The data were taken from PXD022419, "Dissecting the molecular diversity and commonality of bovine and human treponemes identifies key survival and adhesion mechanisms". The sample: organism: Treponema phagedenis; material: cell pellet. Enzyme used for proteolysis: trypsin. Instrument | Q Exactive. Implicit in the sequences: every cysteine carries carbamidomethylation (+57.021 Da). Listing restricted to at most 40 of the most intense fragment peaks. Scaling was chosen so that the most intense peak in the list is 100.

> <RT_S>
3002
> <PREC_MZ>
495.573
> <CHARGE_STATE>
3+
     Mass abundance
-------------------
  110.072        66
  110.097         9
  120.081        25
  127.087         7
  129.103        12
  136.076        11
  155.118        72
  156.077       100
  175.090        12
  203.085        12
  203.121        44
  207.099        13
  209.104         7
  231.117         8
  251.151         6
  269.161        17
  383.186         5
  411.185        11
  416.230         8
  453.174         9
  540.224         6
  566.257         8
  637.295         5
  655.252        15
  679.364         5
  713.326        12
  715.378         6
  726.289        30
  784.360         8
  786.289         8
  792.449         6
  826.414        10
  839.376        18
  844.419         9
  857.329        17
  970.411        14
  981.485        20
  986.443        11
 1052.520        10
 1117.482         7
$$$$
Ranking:
1. VMAMAHEDAIFLH [99%]
Modified residues: none; Monoisotopic mass: 1483.6952 Da; Share of listed intensity explained: 54%; Cleavages seen: 8 of 12; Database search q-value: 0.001; Residues the ladder does not order: V1-M2, A3-M4, D8-I10
Peaks accounted for: 156.077 y1; 269.161 y2; 416.230 y3; 715.378 y6; 844.419 y7; 981.485 y8; 1052.520 y9; 231.117 b2; 251.151 y2-H2O; 826.414 y7-H2O; 203.121 a2; 175.090 MA-CO internal; 203.085 MA internal; 209.104 AH internal; 453.174 AHED internal; 110.072 Imm-H; 120.081 Imm-F